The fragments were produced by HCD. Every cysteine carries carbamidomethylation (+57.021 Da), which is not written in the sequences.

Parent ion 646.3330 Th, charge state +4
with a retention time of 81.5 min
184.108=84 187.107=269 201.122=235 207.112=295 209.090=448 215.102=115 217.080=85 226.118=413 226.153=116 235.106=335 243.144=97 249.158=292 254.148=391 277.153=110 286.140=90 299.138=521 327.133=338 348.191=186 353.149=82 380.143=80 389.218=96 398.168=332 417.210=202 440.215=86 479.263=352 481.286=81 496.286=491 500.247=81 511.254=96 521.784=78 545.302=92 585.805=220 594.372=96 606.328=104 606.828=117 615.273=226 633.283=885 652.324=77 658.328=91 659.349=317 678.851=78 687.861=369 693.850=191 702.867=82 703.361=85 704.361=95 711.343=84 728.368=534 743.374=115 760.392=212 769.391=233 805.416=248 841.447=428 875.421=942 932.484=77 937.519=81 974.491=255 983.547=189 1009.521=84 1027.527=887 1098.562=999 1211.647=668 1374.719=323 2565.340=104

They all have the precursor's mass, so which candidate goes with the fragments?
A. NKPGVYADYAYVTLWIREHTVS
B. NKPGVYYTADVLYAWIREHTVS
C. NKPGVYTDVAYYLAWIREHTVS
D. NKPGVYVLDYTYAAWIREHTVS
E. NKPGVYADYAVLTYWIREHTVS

Selected: C, NKPGVYTDVAYYLAWIREHTVS. Count the b and y ions that match: 6 for A, 9 for B, 15 for C, 7 for D and 7 for E.

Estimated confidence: 99%
Peaks accounted for: 187.107 y2-H2O | 201.122 internal-TV | 207.112 internal-AY-CO | 215.102 internal-DV | 217.080 internal-TD | 226.118 b2-NH3 | 226.153 internal-KP | 235.106 internal-AY | 243.144 b2 | 249.158 internal-YL-CO | 254.148 internal-PGV | 277.153 internal-YL | 286.140 internal-DVA | 299.138 internal-YY-CO | 327.133 internal-YY | 348.191 internal-YLA | 380.143 internal-YTD | 398.168 internal-AYY | 417.210 internal-PGVY | 440.215 internal-YYL | 479.263 b5-NH3 | 496.286 b5 | 511.254 internal-AYYL | 606.328 y10 2+ | 606.828 y10 2+ M+1 | 633.283 internal-PGVYTD | 659.349 b6 | 678.851 y11-H2O 2+ | 687.861 y11 2+ | 711.343 y6-NH3 | 728.368 y6 | 743.374 b7-NH3 | 760.392 b7 | 769.391 y12 2+ | 841.447 y7 | 875.421 b8 | 974.491 b9 | 1009.521 y8-H2O | 1027.527 y8 | 1098.562 y9 | 1211.647 y10 | 1374.719 y11